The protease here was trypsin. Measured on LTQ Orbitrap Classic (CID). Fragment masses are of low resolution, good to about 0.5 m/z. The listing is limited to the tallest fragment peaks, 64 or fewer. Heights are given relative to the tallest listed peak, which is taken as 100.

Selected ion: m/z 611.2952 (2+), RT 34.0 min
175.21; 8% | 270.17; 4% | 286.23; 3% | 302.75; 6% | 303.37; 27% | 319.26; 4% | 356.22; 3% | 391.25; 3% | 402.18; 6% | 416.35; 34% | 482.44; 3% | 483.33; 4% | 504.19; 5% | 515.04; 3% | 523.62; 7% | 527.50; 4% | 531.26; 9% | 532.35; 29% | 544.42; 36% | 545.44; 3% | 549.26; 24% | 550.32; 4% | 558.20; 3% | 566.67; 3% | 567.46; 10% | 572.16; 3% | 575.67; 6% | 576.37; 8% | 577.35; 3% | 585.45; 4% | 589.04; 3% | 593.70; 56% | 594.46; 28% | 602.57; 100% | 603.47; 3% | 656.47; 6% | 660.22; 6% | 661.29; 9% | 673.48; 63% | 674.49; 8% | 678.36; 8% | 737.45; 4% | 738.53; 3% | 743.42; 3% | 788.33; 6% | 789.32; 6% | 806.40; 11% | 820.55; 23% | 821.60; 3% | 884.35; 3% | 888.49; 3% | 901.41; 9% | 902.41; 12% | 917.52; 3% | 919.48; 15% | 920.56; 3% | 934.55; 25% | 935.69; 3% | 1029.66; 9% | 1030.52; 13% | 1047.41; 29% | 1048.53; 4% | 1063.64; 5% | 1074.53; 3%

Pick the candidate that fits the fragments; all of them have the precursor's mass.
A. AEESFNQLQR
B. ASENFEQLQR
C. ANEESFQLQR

Candidate B: ASENFEQLQR. b and y ion matches: 9 for A, 16 for B and 10 for C.

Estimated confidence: secure
Assigned peaks:
602.57: p-H2O++
673.48: y5+
544.42: y4+
416.35: y3+
1047.41: b9+
532.35: y8++ or b5-NH3+
303.37: y2+
934.55: y7+
549.26: b5+
820.55: y6+
919.48: b8+
1030.52: b9-NH3+
902.41: b8-NH3+
806.40: b7+
531.26: b5-H2O+
661.29: b6-NH3+
1029.66: b9-H2O+
901.41: b8-H2O+
678.36: b6+
175.21: y1+
674.49: y5+ isotope
402.18: b4+
789.32: b7-NH3+
788.33: b7-H2O+
656.47: y5-NH3+
1063.64: y8+
1048.53: b9+ isotope
270.17: b3-H2O+
550.32: b5+ isotope
821.60: y6+ isotope
917.52: y7-NH3+
286.23: y2-NH3+
920.56: b8+ isotope
935.69: y7+ isotope
545.44: y4+ isotope